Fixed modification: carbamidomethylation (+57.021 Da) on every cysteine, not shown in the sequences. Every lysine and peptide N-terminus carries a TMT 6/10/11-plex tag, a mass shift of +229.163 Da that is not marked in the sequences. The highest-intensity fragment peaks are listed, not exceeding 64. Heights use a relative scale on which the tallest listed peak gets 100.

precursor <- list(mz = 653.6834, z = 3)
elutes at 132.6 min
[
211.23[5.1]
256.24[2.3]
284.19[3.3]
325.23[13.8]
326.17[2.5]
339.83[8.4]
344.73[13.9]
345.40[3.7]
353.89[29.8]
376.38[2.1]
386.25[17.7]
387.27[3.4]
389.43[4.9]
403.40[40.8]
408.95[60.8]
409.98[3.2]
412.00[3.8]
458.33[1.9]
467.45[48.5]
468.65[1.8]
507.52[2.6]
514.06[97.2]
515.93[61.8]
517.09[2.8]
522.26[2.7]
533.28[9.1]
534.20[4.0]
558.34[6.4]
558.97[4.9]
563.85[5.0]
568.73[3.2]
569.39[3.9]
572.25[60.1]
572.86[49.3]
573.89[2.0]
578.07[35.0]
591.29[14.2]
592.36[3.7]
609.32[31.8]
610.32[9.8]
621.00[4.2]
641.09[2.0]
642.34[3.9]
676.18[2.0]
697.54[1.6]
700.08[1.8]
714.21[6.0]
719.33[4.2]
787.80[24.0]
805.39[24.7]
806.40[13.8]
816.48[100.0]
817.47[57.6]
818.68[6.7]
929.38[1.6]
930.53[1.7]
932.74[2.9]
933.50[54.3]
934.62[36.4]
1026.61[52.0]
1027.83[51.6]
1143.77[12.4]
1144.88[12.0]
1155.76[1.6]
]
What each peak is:
386.25 y3
533.28 y4
816.48 y6
408.95 y6++
1026.61 y8
514.06 y8++
578.07 y9++
676.18 y11++
522.26 b2
609.32 b3
353.89 b4++
805.39 b5
403.40 b5++
933.50 b6
467.45 b6++
515.93 b7++
1143.77 b8
572.25 b8++
621.00 b9++
787.80 b11++
591.29 b3-H2O
387.27 y3 iso1
534.20 y4 iso1
592.36 b3-H2O iso1
610.32 b3 iso1
806.40 b5 iso1
817.47 y6 iso1
934.62 b6 iso1
Candidates, best first: {"EYSPVQPLPWFPNR": 0.99}
Chemical formula: C91[13C]4H136N21[15N]O23
Calculated monoisotopic mass: 1958.0253 Da
Explained intensity: 79%
Bonds covered: 10 of 13
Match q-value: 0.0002
Stretches of unproven order: E1-Y2, P12-R14

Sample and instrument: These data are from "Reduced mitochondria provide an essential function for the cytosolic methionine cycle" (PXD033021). The biological source of the sample is Paratrimastix pyriformis. Experimental condition: material: cells; tmt channels: differential centrifugation subcellular fractions (LOPIT). Protease used: trypsin. Acquisition: CID on Orbitrap Fusion. MS2 resolution: low (0.5 m/z tolerance).